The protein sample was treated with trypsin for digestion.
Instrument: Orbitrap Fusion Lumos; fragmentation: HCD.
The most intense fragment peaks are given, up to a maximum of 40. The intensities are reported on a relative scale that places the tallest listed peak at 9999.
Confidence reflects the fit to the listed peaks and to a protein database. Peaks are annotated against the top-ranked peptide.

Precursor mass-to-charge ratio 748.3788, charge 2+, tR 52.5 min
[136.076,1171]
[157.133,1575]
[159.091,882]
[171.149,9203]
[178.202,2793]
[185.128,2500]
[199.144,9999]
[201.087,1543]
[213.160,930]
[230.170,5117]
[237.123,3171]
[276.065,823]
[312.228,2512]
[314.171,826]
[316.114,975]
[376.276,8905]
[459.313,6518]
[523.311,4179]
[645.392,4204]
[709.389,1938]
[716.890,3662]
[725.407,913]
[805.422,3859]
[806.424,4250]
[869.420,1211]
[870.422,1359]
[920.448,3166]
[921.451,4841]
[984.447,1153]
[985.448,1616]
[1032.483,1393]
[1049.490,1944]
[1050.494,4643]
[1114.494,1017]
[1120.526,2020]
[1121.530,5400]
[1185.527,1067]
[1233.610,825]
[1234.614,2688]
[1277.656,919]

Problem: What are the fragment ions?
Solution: imm. W (159.09); a2 (171.15); b2 (199.14); whole tag (230.17); b3 (312.23); internal LAE (314.17); internal AED (316.11); y1 (376.28); y2-CH4SO (459.31); y2 (523.31); y3-CH4SO (645.39); y3 (709.39); y4-CH4SO (805.42); y4 (869.42); y5-CH4SO (920.45); y5 (984.45); y6-CH4SO (1049.49); y7-CH4SO (1120.53); y8-CH4SO (1233.61)

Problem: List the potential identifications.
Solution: VVLAEDC[Carbamidomethyl]WM[Oxidation]K[TMT6plex] [confident, 99%]

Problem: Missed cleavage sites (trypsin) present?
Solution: Count: 0.